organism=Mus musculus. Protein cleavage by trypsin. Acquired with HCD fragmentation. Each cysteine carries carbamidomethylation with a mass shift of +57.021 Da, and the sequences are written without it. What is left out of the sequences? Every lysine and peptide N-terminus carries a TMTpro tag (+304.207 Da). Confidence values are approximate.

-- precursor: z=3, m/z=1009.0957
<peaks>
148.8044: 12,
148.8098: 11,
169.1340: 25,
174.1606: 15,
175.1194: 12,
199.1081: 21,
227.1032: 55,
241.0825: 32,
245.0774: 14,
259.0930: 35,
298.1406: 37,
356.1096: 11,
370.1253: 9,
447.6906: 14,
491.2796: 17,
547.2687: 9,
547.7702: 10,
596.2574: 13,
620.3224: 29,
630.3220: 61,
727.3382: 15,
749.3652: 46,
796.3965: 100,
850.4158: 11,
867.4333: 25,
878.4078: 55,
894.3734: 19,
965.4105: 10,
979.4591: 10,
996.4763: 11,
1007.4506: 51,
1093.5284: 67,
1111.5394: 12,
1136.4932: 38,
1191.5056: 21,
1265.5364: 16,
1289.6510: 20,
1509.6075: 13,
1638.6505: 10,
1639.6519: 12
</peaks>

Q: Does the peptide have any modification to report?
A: Yes. Modification list: phosphorylation on S18.

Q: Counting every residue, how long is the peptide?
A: 23 residues.

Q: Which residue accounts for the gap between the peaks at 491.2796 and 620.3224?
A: The gap equals 129.0428 and corresponds to glutamate (E), which has a residue mass of 129.0426.

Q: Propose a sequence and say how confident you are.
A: GEEEEEEEEDEPVPEAPS(+79.97)PTQER (almost certain)

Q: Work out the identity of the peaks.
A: 175.1194 is y1+ | 199.1081 is int. PT | 227.1032 is int. EP | 241.0825 is int. EE-H2O | 245.0774 is int. ED | 259.0930 is int. EE | 298.1406 is int. PEA | 447.6906 is y7++ | 491.2796 is b2+ | 547.2687 is y10-H3PO4++ | 547.7702 is y10-H3PO4++ M+1 | 596.2574 is y10++ | 620.3224 is b3+ | 630.3220 is y5+ | 749.3652 is b4+ | 796.3965 is y7-H3PO4+ | 850.4158 is a5+ | 867.4333 is y8-H3PO4+ | 878.4078 is b5+ | 894.3734 is y7+ | 965.4105 is y8+ | 979.4591 is a6+ | 996.4763 is y9-H3PO4+ | 1007.4506 is b6+ | 1093.5284 is y10-H3PO4+ | 1136.4932 is b7+ | 1191.5056 is y10+ | 1265.5364 is b8+ | 1289.6510 is y12-H3PO4+ | 1509.6075 is b10+ | 1638.6505 is b11+ | 1639.6519 is b11+ M+1